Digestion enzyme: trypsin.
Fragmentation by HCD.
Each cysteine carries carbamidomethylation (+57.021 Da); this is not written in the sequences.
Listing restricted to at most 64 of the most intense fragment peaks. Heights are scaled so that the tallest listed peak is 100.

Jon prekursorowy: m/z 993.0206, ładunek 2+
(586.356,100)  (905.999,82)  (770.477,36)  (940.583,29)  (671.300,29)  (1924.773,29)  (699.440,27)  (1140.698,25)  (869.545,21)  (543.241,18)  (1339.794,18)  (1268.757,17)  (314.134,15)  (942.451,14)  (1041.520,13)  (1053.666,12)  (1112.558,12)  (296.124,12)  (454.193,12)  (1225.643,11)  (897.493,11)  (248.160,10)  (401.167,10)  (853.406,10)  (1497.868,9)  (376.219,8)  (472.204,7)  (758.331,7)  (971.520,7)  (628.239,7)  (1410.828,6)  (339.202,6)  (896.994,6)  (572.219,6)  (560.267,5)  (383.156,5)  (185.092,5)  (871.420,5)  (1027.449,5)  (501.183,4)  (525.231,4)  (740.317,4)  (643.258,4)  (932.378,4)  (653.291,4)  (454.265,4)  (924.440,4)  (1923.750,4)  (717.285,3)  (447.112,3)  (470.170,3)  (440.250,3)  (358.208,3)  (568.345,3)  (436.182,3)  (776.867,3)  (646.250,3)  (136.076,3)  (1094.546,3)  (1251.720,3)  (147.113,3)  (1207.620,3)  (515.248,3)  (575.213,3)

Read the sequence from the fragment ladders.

A neutral mass of 1984.027 Da follows from the precursor at m/z 993.0206 with charge 2+.

Start at 19.018 (water plus a proton) and follow the y series from the C-terminus:
y1 147.113: +128.095 = K
y2 248.160: +101.047 = T
y3 376.219: +128.059 = Q
y5 586.356: +210.137 = a gap that may be L/I + P (this step gives no order)
y6 699.440: +113.084 = L/I
y7 770.477: +71.037 = A
y8 869.545: +99.068 = V
y9 940.583: +71.038 = A
y10 1053.666: +113.083 = L/I
y11 1140.698: +87.032 = S
y12 1268.757: +128.059 = Q
y13 1339.794: +71.037 = A
y14 1410.828: +71.034 = A
y15 1497.868: +87.040 = S
Remainder from the last y ion to MH+: 487.17 = an open gap

The b series goes from the N-terminus, and its starting value is a proton (1.007):
b(n) 575.213: +574.206 = an open gap
b(n) 646.250: +71.037 = A
b(n) 717.285: +71.035 = A
b(n) 932.378: +215.093 = a gap that may be N + T, or Q + S (this step gives no order)

Putting the steps together: [487.17]SAAQSLAVAL[210.137]QTK. This is not a full sequence. Read L as L or I.

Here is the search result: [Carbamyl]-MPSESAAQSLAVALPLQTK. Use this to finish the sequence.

487.17 = [Carbamyl]-MPSE (calculated 487.174)
210.137 = PL (calculated 210.137)
The peptide's calculated mass is 1984.030 Da.

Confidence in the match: 0.99
Fragment matches: y(1) (147.113), int PS (185.092), y(2) (248.160), int PSE-18 (296.124), int PSE (314.134), int PLQ (339.202), y(3)-18 (358.208), y(3) (376.219), int PSES (401.167), int PLQT (440.250), b(4)-18 (470.170), int PSESA (472.204), int PSESAA (543.241), y(5)-18 (568.345), b(5) (575.213), y(5) (586.356), b(6)-18 (628.239), b(6) (646.250), y(6) (699.440), b(7) (717.285), y(7) (770.477), y(8) (869.545), y(18)-18^2 (896.994), y(18)-17^2 (897.493), y(18)^2 (905.999), b(9) (932.378), y(9) (940.583), b(10)-18 (1027.449), y(10) (1053.666), y(11) (1140.698), y(12)-17 (1251.720), y(12) (1268.757), y(13) (1339.794), y(14) (1410.828), y(15) (1497.868)